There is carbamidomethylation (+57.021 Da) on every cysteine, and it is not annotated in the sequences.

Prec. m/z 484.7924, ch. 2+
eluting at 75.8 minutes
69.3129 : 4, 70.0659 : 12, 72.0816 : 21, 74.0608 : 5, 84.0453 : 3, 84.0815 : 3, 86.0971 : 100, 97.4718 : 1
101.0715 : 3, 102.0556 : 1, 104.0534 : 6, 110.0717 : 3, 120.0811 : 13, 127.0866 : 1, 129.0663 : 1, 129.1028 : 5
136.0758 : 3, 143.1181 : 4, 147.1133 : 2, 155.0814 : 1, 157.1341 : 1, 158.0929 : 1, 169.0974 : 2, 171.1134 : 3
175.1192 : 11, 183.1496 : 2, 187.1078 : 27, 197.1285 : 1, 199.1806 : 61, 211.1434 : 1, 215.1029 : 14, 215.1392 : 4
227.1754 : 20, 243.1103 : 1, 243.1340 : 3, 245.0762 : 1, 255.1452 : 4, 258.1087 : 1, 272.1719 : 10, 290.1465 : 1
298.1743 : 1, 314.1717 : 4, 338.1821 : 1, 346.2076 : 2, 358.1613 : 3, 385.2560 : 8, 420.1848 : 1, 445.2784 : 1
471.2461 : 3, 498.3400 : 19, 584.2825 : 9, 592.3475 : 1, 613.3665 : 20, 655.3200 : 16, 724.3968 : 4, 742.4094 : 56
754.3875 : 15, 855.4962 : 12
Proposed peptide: LLEDILPR
Assignment confidence: near certain, 99%
Mods: none
Calculated mass: 967.5702 Da
Error: +0.0 ppm
Explained intensity: 67%
Bonds covered: 7 of 7
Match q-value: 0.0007
Source protein: Blue-light-activated histidine kinase (EHO51_02155, A0A3G8M3Y6)
Measured neutral mass: 967.570 Da
Order taken from the database: none
Peak assignments:
69.3129 : 4 ?, 70.0659 : 12 Imm-P, 72.0816 : 21 ?, 74.0608 : 5 ?, 84.0453 : 3 Imm-E-H2O, 84.0815 : 3 ?, 86.0971 : 100 Imm-L/I, 97.4718 : 1 ?
101.0715 : 3 ?, 102.0556 : 1 Imm-E, 104.0534 : 6 ?, 110.0717 : 3 ?, 120.0811 : 13 ?, 127.0866 : 1 ?, 129.0663 : 1 ?, 129.1028 : 5 ?
136.0758 : 3 ?, 143.1181 : 4 ?, 147.1133 : 2 ?, 155.0814 : 1 ?, 157.1341 : 1 ?, 158.0929 : 1 y1-NH3, 169.0974 : 2 ?, 171.1134 : 3 ?
175.1192 : 11 y1, 183.1496 : 2 LP-CO internal, 187.1078 : 27 ?, 197.1285 : 1 ?, 199.1806 : 61 a2, 211.1434 : 1 LP internal, 215.1029 : 14 ?, 215.1392 : 4 LE-CO internal
227.1754 : 20 b2, 243.1103 : 1 ?, 243.1340 : 3 LE internal, 245.0762 : 1 ED internal, 255.1452 : 4 y2-NH3, 258.1087 : 1 ?, 272.1719 : 10 y2, 290.1465 : 1 ?
298.1743 : 1 ?, 314.1717 : 4 ?, 338.1821 : 1 ?, 346.2076 : 2 ?, 358.1613 : 3 LED internal, 385.2560 : 8 y3, 420.1848 : 1 ?, 445.2784 : 1 ?
471.2461 : 3 b4, 498.3400 : 19 y4, 584.2825 : 9 ?, 592.3475 : 1 ?, 613.3665 : 20 y5, 655.3200 : 16 ?, 724.3968 : 4 y6-H2O, 742.4094 : 56 y6
754.3875 : 15 ?, 855.4962 : 12 y7

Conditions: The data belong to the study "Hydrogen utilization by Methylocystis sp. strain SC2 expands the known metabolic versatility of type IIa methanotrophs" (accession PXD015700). organism=Methylocystis hydrogenophila. The sample: strain: SC2; material: cells. The digesting enzyme was trypsin. Spectra were acquired on Q Exactive.